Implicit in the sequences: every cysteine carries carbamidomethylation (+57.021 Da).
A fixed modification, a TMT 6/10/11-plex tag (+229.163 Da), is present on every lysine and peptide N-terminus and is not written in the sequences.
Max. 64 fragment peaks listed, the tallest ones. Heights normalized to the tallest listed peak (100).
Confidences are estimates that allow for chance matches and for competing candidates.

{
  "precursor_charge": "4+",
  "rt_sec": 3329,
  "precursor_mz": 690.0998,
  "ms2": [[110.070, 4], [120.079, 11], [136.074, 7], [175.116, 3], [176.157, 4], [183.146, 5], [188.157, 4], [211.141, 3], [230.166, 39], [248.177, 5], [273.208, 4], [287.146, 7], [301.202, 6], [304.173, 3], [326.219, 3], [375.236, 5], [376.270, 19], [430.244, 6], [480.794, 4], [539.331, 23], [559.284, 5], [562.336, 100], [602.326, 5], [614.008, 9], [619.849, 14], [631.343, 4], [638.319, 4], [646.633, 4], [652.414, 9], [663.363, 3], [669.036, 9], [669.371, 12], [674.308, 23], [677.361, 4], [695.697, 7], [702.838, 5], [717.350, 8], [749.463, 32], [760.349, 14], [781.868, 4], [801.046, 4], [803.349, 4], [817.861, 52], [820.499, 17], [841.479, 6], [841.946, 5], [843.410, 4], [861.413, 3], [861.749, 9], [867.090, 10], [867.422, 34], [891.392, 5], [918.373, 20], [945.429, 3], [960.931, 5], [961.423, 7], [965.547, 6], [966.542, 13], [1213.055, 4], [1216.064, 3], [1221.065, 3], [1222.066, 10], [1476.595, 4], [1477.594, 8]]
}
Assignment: AEEDEDKEDDFRAPLYK, 0.99
Mods: only the fixed ones; Formula: C113[13C]12H192N25[15N]3O41; Precursor error: -14.9 ppm; Explained intensity: 69%; Bond coverage: 16 of 16; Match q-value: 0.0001; Protein: Palmitoyltransferase ZDHHC5 (Zdhhc5, Q8VDZ4); Precursor neutral mass: 2756.370 Da; Residues whose order the peaks leave open: none
Annotation:
mz,ion
120.079,immonium F
136.074,immonium Y
183.146,internal PL-CO
211.141,internal PL
230.166,cleaved tag
273.208,a1
301.202,b1
304.173,internal FR
375.236,y4++
376.270,y1
430.244,b2
539.331,y2
559.284,b3
562.336,y7++
602.326,internal EDK
614.008,y11+++
619.849,y8++
638.319,b7++
646.633,b12+++
652.414,y3
674.308,b4
677.361,y9++
702.838,b8++
717.350,internal DEDK
749.463,y4
760.349,b9++
803.349,b5
817.861,b10++
820.499,y5
891.392,b11++
918.373,b6
960.931,b12-NH3++

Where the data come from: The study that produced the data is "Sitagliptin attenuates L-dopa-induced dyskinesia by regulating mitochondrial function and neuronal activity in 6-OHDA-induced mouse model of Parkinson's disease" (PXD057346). The biological source of the sample is Mus musculus. Sample conditions: run type: fraction series; material: striatum; mixed conditions: vehicle + L-dopa and sitagliptin + L-dopa; fraction: fraction 01. The proteins were cleaved with trypsin. Measured on Orbitrap Exploris 240 (HCD).